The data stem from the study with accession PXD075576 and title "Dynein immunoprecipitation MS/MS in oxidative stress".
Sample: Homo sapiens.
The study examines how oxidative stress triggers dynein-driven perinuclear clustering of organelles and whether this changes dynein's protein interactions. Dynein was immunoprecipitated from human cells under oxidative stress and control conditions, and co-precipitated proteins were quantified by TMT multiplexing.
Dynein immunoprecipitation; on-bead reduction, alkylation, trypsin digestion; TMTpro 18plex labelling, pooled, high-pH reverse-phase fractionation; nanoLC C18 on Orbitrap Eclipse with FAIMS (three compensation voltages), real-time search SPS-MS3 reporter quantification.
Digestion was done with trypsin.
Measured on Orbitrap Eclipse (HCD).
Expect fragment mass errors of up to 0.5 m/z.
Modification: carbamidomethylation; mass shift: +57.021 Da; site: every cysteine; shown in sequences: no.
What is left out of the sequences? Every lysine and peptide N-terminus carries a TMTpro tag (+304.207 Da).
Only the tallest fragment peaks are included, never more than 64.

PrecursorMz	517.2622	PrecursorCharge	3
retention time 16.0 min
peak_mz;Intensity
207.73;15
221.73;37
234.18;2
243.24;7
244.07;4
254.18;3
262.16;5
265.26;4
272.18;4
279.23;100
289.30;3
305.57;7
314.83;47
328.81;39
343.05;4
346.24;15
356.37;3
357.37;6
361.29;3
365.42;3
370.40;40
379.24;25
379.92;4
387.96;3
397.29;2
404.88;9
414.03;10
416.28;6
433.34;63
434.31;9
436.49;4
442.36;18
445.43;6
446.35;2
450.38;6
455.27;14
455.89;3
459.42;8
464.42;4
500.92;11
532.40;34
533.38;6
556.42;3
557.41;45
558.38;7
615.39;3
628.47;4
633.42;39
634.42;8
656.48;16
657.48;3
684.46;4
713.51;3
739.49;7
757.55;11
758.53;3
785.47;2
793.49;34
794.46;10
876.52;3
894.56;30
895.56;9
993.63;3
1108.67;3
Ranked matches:
1) HDVTCTVSGGGR (almost certain)
Modified residues: only the fixed ones; Molecular formula: C56[13C]7H105N19[15N]2O22S; Theoretical neutral mass: 1548.7639 Da; Precursor mass error: +0.5 ppm; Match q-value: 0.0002; Species: Homo sapiens; Neutral mass: 1548.765 Da; Stretches of unproven order: G10-R12
Peak identities: 221.73: b1++; 279.23: b2++; 289.30: y3; 328.81: b3++; 346.24: y4; 379.24: b4++; 397.29: y8++; 416.28: y5-NH3; 433.34: y5; 434.31: y5 M+1; 442.36: b1; 459.42: b5++; 500.92: b6-H2O++; 532.40: y6; 533.38: y6 M+1; 557.41: b2; 558.38: b2 M+1; 615.39: y7-H2O; 628.47: a3; 633.42: y7; 634.42: y7 M+1; 656.48: b3; 657.48: b3 M+1; 739.49: b4-H2O; 757.55: b4; 758.53: b4 M+1; 793.49: y8; 794.46: y8 M+1; 876.52: y9-H2O; 894.56: y9; 895.56: y9 M+1; 993.63: y10; 1108.67: y11